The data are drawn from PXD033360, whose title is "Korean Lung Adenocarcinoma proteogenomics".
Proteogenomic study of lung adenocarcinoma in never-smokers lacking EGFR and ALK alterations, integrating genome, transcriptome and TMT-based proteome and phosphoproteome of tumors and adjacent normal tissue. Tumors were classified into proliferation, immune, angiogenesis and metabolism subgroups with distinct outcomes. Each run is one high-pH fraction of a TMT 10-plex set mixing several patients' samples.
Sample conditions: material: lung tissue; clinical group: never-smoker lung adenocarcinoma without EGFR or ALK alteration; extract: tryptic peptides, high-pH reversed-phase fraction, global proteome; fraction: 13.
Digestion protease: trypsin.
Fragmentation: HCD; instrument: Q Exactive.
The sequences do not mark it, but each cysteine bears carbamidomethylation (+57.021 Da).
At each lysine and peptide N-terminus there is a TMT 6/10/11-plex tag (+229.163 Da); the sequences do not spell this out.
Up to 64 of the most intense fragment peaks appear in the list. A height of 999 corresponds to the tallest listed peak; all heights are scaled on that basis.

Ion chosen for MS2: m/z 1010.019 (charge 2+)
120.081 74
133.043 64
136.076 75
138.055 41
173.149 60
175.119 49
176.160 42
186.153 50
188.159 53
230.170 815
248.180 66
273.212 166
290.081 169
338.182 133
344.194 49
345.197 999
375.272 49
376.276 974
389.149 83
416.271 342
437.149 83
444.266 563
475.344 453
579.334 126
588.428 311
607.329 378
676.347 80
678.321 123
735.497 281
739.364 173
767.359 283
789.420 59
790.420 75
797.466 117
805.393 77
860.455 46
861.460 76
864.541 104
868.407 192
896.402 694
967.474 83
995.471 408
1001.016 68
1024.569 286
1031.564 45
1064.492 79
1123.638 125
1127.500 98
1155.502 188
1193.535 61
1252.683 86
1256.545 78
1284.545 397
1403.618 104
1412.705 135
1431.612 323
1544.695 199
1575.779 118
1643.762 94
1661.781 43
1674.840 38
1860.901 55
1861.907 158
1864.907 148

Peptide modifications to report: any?
No, there is none to report.

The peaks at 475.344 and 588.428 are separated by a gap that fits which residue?
The residue matching the gap of 113.084 is leucine or isoleucine (L/I), residue mass 113.084.

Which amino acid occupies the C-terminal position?
K, lysine.

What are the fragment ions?
345.197 → b1
376.276 → y1
230.170 → cleaved tag
896.402 → b5
444.266 → b2
475.344 → y2
995.471 → b6
1284.545 → b8
607.329 → b3
416.271 → a2
1431.612 → b9
588.428 → y3
1024.569 → y6
767.359 → b4
735.497 → y4
1544.695 → b10
868.407 → a5
1155.502 → b7
739.364 → a4
290.081 → int CE
1412.705 → y9
579.334 → a3
1123.638 → y7
1575.779 → y10
1403.618 → a9
864.541 → y5
1127.500 → a7
1643.762 → b11
1252.683 → y8
389.149 → int CEV
437.149 → int CEF
967.474 → a6
1256.545 → a8
136.076 → Imm-Y
120.081 → Imm-F
1001.016 → p-H2O++
133.043 → Imm-C(cam)
1674.840 → y11

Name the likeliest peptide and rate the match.
DVYCEVCEFLVK [near certain, 99%]

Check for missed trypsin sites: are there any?
No missed sites.

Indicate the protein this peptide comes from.
Prosaposin (PSAP, P07602), residues 312 to 323.

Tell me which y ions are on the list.
y1, y2, y3, y4, y5, y6, y7, y8, y9, y10 and y11.